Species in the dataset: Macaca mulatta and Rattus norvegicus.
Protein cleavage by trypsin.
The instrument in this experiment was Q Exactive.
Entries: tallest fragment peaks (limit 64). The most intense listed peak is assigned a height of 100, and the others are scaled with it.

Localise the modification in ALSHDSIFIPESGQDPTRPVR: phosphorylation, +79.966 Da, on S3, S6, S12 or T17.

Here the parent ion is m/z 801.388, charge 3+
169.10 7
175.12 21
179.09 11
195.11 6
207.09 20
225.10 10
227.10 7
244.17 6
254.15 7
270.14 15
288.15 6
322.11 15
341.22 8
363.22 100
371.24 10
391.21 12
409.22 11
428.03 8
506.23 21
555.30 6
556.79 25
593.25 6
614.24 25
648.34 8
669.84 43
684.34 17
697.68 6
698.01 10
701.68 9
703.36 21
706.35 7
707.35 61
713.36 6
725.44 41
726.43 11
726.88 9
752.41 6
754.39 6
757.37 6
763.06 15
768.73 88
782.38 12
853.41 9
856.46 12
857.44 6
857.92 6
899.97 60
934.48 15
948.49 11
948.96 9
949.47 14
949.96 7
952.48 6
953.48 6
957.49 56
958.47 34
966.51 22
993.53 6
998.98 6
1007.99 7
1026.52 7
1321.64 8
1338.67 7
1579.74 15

The ion evidence from y16²⁺ at 899.97 and y17²⁺ at 957.49 matches a modified S3 and not a modification on S6. Modification at S3 explains y12²⁺ at 669.84, y16²⁺ at 899.97 and y17²⁺ at 957.49; modification at S12 does not. Evidence: y6²⁺ at 363.22, y16²⁺ at 899.97 and y17²⁺ at 957.49. Fits S3. Does not fit T17. Site: S3. Peptide: ALS[+79.9663]HDSIFIPESGQDPTRPVR.

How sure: secure, 99%
Ion assignments: 175.12 -> y1, 371.24 -> y3, 725.44 -> y6, 363.22 -> y6²⁺, 556.79 -> y10²⁺, 1338.67 -> y12, 669.84 -> y12²⁺, 856.46 -> y15²⁺, 899.97 -> y16²⁺, 957.49 -> y17²⁺, 1321.64 -> y12-NH3, 948.49 -> y17-H2O²⁺, 254.15 -> b3-H3PO4, 391.21 -> b4-H3PO4, 506.23 -> b5-H3PO4, 706.35 -> b7-H3PO4, 853.41 -> b8-H3PO4, 966.51 -> b9-H3PO4, 1579.74 -> b15-H3PO4, 768.73 -> parent-H3PO4³⁺, 227.10 -> int. PE, 614.24 -> int. PESGQD